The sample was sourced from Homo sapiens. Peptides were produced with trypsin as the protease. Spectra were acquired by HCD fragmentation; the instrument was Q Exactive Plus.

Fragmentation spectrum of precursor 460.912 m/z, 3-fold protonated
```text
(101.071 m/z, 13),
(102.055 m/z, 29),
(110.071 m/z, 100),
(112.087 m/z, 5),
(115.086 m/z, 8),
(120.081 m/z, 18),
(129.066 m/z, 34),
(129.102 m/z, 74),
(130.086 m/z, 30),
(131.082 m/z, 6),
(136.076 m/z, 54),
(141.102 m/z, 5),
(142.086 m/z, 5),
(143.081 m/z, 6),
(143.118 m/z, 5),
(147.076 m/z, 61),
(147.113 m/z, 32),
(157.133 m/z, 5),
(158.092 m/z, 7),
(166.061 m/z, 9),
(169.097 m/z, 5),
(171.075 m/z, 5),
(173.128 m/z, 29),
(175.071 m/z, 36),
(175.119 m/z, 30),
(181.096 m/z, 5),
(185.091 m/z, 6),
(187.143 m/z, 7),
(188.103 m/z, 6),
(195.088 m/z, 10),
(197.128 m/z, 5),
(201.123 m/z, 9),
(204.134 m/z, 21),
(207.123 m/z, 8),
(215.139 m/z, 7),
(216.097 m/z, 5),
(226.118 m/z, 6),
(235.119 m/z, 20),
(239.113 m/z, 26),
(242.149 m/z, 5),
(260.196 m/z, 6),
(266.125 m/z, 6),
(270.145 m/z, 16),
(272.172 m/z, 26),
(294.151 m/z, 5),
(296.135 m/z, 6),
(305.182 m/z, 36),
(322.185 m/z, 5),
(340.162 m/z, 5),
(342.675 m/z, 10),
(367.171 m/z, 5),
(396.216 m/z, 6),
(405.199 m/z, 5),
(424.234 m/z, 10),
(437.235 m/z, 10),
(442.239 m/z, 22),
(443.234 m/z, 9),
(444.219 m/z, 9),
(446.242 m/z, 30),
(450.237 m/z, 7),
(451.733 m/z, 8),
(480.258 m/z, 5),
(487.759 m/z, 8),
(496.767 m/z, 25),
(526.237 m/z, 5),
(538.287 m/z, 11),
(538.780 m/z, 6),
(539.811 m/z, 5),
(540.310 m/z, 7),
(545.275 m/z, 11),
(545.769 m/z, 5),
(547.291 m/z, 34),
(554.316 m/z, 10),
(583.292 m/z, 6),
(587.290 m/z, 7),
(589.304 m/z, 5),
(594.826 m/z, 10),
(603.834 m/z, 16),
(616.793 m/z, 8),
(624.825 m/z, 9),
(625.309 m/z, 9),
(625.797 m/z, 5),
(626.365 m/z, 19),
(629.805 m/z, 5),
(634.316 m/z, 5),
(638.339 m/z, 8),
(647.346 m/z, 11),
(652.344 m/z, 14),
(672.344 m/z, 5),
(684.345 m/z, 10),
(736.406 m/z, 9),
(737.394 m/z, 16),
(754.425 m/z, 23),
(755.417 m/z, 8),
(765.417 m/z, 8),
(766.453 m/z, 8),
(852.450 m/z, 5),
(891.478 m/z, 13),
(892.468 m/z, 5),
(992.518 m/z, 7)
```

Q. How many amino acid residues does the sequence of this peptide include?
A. 13 residues long.

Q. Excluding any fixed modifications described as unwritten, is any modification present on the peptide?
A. None.

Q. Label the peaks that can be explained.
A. 110.071 [imm. H], 129.102 [y1-H2O], 147.076 [a2], 305.182 [y3], 175.071 [b2], 547.291 [y10^2+], 147.113 [y1], 130.086 [y1-NH3], 446.242 [y8^2+], 173.128 [internal SL-CO], 239.113 [internal TH], 496.767 [y9^2+], 754.425 [y7], 442.239 [y4], 204.134 [y2], 626.365 [y6], 270.145 [b3-H2O], 603.834 [y11^2+], 737.394 [y7-NH3], 101.071 [imm. Q], 891.478 [y8], 538.287 [y10-H2O^2+], 647.346 [y12^2+], 594.826 [y11-H2O^2+], 424.234 [y4-H2O], 437.235 [y8-H2O^2+], 736.406 [y7-H2O], 201.123 [internal SL], 487.759 [y9-H2O^2+], 638.339 [y12-H2O^2+], 215.139 [internal LT], 992.518 [y9], 187.143 [internal LT-CO], 296.135 [internal HTG], 538.780 [b10^2+], 266.125 [internal HQ], 340.162 [internal TTH], 367.171 [internal THQ], 197.128 [internal LT-H2O], 589.304 [b11^2+], 322.185 [internal AIH]

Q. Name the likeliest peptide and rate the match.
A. SSLTTHQAIHTGK, 0.99

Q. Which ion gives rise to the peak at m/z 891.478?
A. Assignment for m/z 891.478: y8, i.e. the last 8 residues (HQAIHTGK), charge 1+.

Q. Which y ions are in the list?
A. y1, y2, y3, y4, y6, y7, y8, y9, y10, y11 and y12.

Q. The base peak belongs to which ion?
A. The ion imm. H accounts for m/z 110.071: the immonium ion of histidine.

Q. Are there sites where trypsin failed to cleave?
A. None.